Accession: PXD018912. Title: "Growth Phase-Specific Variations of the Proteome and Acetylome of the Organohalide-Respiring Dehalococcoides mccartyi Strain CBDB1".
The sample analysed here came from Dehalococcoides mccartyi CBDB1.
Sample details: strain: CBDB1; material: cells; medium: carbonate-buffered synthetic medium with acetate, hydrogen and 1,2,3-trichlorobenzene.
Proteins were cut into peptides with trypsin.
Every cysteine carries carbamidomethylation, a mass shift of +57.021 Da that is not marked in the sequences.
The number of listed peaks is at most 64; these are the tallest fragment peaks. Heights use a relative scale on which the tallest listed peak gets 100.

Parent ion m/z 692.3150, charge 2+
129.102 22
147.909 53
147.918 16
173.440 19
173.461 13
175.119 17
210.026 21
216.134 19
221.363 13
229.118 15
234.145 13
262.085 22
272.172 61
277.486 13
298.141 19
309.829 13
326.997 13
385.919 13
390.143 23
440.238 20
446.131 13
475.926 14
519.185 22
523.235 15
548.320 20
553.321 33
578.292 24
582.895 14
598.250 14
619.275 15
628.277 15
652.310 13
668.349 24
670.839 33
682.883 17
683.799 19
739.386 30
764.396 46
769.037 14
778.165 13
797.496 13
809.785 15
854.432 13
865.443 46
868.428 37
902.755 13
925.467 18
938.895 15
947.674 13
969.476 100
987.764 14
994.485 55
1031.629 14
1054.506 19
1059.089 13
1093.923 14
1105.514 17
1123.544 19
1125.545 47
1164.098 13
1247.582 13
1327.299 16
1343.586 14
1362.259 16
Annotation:
y1 +R	175.119
y2 +P	272.172
y4 +YI	548.320
y6 +SE	764.396
y7 +T	865.443
y8 +E	994.485
b2 +M(+15.99)N	262.085
b3 +Q	390.143
b4 +E	519.185
y9-NH3	1105.514
parent-NH3(2+)	683.799
Matches: {"M(+15.99)NQETSEYIPR": "99%"}
Calculated mass: 1382.6136 Da
Mass error: +1.3 ppm
Intensity explained: 25%
Bonds covered: 7 of 10
Protein's organism: Dehalococcoides mccartyi
Precursor neutral mass: 1382.615 Da
Stretches of unproven order: M1-N2, S6-E7, Y8-I9
Probably mixed in: LDSVTEADLGHAR, 2+, precursor 692.35. Ions: b2 229.118, y4 440.238, y5 553.321, y6 668.349, y7 739.386, y8 868.428, y9 969.476